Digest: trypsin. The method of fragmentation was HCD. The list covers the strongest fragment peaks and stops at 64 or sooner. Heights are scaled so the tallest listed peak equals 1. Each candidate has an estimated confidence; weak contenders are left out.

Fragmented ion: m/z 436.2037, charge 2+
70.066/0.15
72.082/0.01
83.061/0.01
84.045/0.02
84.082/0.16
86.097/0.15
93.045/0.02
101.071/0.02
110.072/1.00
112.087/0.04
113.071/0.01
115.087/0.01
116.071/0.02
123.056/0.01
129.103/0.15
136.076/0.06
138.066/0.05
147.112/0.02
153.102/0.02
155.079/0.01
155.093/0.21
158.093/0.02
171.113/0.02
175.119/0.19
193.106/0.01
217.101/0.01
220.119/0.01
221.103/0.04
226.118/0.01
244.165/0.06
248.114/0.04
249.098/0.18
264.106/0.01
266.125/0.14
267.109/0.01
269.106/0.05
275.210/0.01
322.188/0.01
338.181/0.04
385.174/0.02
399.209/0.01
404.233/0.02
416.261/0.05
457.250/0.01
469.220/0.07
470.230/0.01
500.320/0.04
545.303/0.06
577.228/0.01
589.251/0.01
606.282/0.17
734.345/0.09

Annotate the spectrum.
175.119 y1 +R; 338.181 y2 +Y; 469.220 y3 +M; 606.282 y4 +H; 734.345 y5 +Q; 266.125 b2 +HQ; 158.093 y1-NH3; 589.251 y4-NH3; 248.114 b2-H2O; 249.098 b2-NH3; 385.174 b3-H2O; 269.106 int. HM; 84.045 immonium Q-NH3; 101.071 immonium Q; 110.072 immonium H; 112.087 immonium R-NH3; 136.076 immonium Y

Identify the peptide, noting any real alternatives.
HQHMYR
Match confidence: very high, 99%

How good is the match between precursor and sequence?
Theoretical m/z 436.2032; mass error +1.1 ppm.

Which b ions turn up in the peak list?
b2.

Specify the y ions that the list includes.
y1, y2, y3, y4 and y5.

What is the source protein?
Carnitine O-palmitoyltransferase 1, liver isoform (CPT1A, P50416), residues 640 to 645.